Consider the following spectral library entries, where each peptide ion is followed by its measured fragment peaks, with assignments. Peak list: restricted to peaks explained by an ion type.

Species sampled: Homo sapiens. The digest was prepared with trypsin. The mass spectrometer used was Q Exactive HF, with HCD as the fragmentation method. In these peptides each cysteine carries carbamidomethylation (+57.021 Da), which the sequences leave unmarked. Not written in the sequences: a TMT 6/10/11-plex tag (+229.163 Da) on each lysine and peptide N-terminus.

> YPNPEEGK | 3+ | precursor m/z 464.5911
x=136.0757 y=13 = immonium Y;
x=199.1077 y=19 = int. PE-CO;
x=212.1029 y=7 = int. PN;
x=217.1523 y=2 = y2++;
x=227.1025 y=18 = int. PE;
x=230.1702 y=88 = cleaved tag;
x=356.1450 y=2 = int. PEE;
x=365.2385 y=27 = a1;
x=376.2756 y=26 = y1;
x=393.2333 y=100 = b1;
x=433.2970 y=52 = y2;
x=490.2864 y=9 = b2;
x=544.3292 y=10 = y3-H2O;
x=562.3399 y=52 = y3;
x=576.3344 y=28 = a3;
x=604.3292 y=96 = b3;
x=673.3716 y=18 = y4-H2O;
x=691.3822 y=12 = y4;
x=788.4342 y=2 = y5
Assignment confidence: 99%

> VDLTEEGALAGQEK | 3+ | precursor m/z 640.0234
x=157.1335 y=8 = int. AL-CO;
x=169.0607 y=10 = int. EG-H2O;
x=185.1283 y=10 = int. AL;
x=186.0873 y=9 = int. GQ;
x=187.0714 y=8 = int. EG;
x=230.1702 y=63 = cleaved tag;
x=241.0818 y=18 = int. EE-H2O;
x=259.0924 y=16 = int. EE;
x=298.1034 y=9 = int. EEG-H2O;
x=301.2435 y=6 = a1;
x=308.1866 y=10 = y3-H2O++;
x=316.1133 y=6 = int. EEG;
x=329.2383 y=12 = b1;
x=376.2756 y=100 = y1;
x=444.2653 y=52 = b2;
x=487.3082 y=9 = y2-H2O;
x=505.3181 y=55 = y2;
x=529.3553 y=6 = a3;
x=557.3497 y=40 = b3;
x=616.3499 y=13 = y3-NH3;
x=633.3770 y=17 = y3;
x=658.3970 y=62 = b4;
x=673.3706 y=9 = y4-NH3;
x=690.3981 y=83 = y4;
x=744.4113 y=5 = y5-NH3;
x=759.4444 y=10 = a5;
x=761.4352 y=47 = y5;
x=769.4288 y=9 = b5-H2O;
x=787.4395 y=81 = b5;
x=874.5190 y=9 = y6;
x=888.4877 y=6 = a6;
x=916.4821 y=26 = b6;
x=955.4935 y=5 = b7-H2O;
x=973.5036 y=93 = b7;
x=1016.5459 y=27 = a8;
x=1044.5408 y=71 = b8
Assignment confidence: 99%

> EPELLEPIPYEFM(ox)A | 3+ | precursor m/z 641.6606
x=120.0810 y=29 = immonium F;
x=136.0757 y=13 = immonium Y;
x=173.0921 y=19 = y2-CH4SO;
x=183.1492 y=34 = int. PI-CO;
x=199.1078 y=4 = int. PE-CO;
x=211.1441 y=9 = int. PI;
x=215.1391 y=2 = int. EL-CO;
x=227.1026 y=10 = int. PE;
x=230.1702 y=14 = cleaved tag;
x=233.1284 y=59 = int. PY-CO;
x=237.0903 y=15 = y2;
x=243.1337 y=7 = int. EL;
x=249.1233 y=4 = int. EF-CO;
x=261.1233 y=49 = int. PY;
x=265.1185 y=4 = int. YE-CO;
x=277.1181 y=3 = int. EF;
x=293.1129 y=9 = int. YE;
x=295.1109 y=8 = int. FM(ox);
x=320.1603 y=9 = y3-CH4SO;
x=331.2178 y=9 = a1;
x=340.1867 y=6 = int. PEL;
x=359.2128 y=32 = b1;
x=384.1585 y=7 = y3;
x=390.1659 y=50 = int. PYE;
x=406.1429 y=7 = int. EFM(ox)-H2O;
x=424.1537 y=2 = int. EFM(ox);
x=440.1815 y=5 = int. YEF;
x=449.2033 y=3 = y4-CH4SO;
x=456.2651 y=6 = b2;
x=537.2342 y=16 = int. PYEF;
x=557.3149 y=17 = a3;
x=585.3101 y=100 = b3;
x=600.3026 y=3 = int. PIPYE;
x=612.2663 y=3 = y5-CH4SO;
x=670.3989 y=31 = a4;
x=680.3829 y=3 = b4-H2O;
x=684.2683 y=4 = int. PYEFM(ox);
x=698.3939 y=94 = b4;
x=709.3191 y=7 = y6-CH4SO;
x=773.3172 y=6 = y6;
x=783.4827 y=9 = a5;
x=811.4778 y=31 = b5;
x=912.5253 y=6 = a6;
x=940.5213 y=30 = b6;
x=1037.5734 y=2 = b7
Assignment confidence: 99%

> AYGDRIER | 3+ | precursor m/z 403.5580
x=112.0872 y=25 = immonium R-NH3;
x=136.0757 y=100 = immonium Y;
x=157.1084 y=6 = y1-H2O;
x=158.0924 y=16 = y1-NH3;
x=173.0556 y=6 = int. GD;
x=175.1189 y=76 = y1;
x=215.1390 y=4 = int. IE-CO;
x=230.1701 y=31 = cleaved tag;
x=243.1339 y=4 = int. IE;
x=273.2123 y=22 = a1;
x=278.6637 y=9 = y4-NH3++;
x=286.1507 y=4 = y2-H2O;
x=287.1346 y=7 = y2-NH3;
x=287.1767 y=33 = y4++;
x=301.2071 y=49 = b1;
x=304.1612 y=29 = y2;
x=329.1564 y=3 = int. GDR;
x=396.7137 y=20 = b5++;
x=399.2353 y=5 = y3-H2O;
x=400.2178 y=6 = y3-NH3;
x=417.2453 y=32 = y3;
x=436.2758 y=7 = a2;
x=446.2191 y=6 = y7-NH3++;
x=454.7328 y=8 = y7++;
x=464.2705 y=24 = b2;
x=521.2921 y=18 = b3;
x=556.3199 y=10 = y4-NH3;
x=636.3184 y=23 = b4;
x=671.3461 y=7 = y5-NH3;
x=728.3677 y=27 = y6-NH3;
x=775.3926 y=6 = b5-NH3;
x=891.4317 y=13 = y7-NH3
Assignment confidence: 99%